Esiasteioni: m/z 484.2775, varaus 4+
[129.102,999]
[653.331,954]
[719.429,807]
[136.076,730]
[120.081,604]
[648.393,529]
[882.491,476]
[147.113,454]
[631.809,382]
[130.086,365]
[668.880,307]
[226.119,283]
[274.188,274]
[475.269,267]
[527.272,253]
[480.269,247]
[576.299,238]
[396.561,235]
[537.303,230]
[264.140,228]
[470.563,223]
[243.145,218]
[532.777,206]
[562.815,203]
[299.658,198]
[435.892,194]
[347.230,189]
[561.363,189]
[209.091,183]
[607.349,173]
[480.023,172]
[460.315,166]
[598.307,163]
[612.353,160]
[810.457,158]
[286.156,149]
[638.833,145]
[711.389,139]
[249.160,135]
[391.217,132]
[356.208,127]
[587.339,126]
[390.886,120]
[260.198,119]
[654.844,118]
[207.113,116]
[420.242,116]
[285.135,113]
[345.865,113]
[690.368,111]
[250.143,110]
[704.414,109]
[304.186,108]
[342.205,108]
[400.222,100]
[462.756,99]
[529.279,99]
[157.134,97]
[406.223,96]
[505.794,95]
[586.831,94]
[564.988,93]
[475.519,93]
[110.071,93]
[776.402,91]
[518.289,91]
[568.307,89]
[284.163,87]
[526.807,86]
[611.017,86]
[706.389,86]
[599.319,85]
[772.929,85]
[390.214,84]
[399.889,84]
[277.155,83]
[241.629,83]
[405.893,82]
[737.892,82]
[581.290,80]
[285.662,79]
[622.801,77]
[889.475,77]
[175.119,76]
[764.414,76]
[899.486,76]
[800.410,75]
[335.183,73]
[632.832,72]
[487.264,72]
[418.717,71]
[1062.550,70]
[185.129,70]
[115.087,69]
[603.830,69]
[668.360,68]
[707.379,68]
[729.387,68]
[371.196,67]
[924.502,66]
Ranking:
1. NKFHALVNKYASTLSIK	99%
Mods: none
Formula: C89H144N24O24
Monoisotopic mass: 1933.0785 Da
Precursor mass error: +1.2 ppm
Bonds covered: 16 of 16
Source protein: Tetratricopeptide repeat protein (Amuc_0543, B2UP11)
Protein's organism: Akkermansia muciniphila
Observed mass: 1933.081 Da
Order not shown by the fragments: none
Fragment annotation: imm. H (110.071), imm. F (120.081), y1-H2O (129.102), y1-NH3 (130.086), imm. Y (136.076), y1 (147.113), AL-CO internal (157.134), AL internal (185.129), b2-NH3 (226.119), b2 (243.145), y2 (260.198), b4²⁺ (264.140), FH internal (285.135), b5²⁺ (299.658), y3 (347.230), b3 (390.214), b10³⁺ (405.893), y4 (460.315), b8²⁺ (462.756), precursor-NH3⁴⁺ (480.023), y9²⁺ (505.794), b9-NH3²⁺ (518.289), b9²⁺ (526.807), b4 (527.272), y5 (561.363), y10²⁺ (562.815), b5-NH3 (581.290), b5 (598.307), y16³⁺ (607.349), y11²⁺ (612.353), y6 (648.393), y13²⁺ (704.414), b6 (711.389), y7 (719.429), b13-NH3²⁺ (729.387), b13²⁺ (737.892), b7 (810.457), y8 (882.491), b8 (924.502)

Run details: Biological source: Akkermansia muciniphila ATCC BAA-835. The sample: strain: MucT (ATCC BAA-835); material: cells; medium: basal medium; treatment: vehicle control; time: 21 h. The digest was prepared with trypsin. Instrument: Orbitrap Exploris 480, HCD.